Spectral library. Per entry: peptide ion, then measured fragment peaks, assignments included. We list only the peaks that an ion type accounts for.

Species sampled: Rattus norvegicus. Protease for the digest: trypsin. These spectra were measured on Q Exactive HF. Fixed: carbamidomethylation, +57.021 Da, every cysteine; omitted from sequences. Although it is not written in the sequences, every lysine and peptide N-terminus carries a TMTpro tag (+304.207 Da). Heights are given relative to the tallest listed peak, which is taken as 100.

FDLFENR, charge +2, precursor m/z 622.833
112.087 5 imm. R-NH3
120.081 29 imm. F
158.092 7 y1-NH3
175.119 27 y1
272.135 16 y2-NH3
289.162 41 y2
305.214 10 intact tag
452.283 6 b1
565.273 6 y4
567.310 35 b2
661.331 5 y5-NH3
678.357 84 y5
680.394 29 b3
776.358 5 y6-NH3
793.384 10 y6
799.467 5 a4
827.462 17 b4
956.505 13 b5
1244.659 100 precursor
Reliability: very strong